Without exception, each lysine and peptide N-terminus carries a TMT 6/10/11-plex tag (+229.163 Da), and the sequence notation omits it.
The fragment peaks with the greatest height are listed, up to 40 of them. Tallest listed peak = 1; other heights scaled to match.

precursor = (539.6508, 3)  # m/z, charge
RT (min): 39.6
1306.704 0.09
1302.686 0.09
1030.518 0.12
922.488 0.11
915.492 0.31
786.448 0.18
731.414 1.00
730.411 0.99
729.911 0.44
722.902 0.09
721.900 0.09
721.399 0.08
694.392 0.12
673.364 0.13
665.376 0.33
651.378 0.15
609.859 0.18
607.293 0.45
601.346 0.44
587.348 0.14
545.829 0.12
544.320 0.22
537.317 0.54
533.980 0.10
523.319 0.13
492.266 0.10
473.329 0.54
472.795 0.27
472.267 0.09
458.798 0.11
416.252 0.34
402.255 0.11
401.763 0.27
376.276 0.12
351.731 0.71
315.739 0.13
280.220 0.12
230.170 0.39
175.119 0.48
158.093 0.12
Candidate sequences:
1. KDELEQQLR, confident, 99%
Formula: C64[13C]8H123N17[15N]2O22 | Cleavages seen: 8 of 8 | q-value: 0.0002 | Stretches of unproven order: none
Ions assigned: 158.093 is y1-NH3, 175.119 is y1, 230.170 is cleaved tag, 351.731 is b2²⁺, 416.252 is b3²⁺, 472.795 is b4²⁺, 533.980 is parent-NH3³⁺, 537.317 is b5²⁺, 544.320 is y4, 601.346 is b6²⁺, 665.376 is b7²⁺, 673.364 is y5, 786.448 is y6, 915.492 is y7, 1030.518 is y8

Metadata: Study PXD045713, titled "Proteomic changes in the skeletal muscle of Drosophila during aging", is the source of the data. Material from Drosophila melanogaster was analysed. Experimental condition: run type: fraction series; strain: w1118; material: thorax (skeletal muscle), male; mixed conditions: age 1 week and 8 weeks; fraction: 12. Enzyme: trypsin. Setup: Orbitrap Fusion, HCD.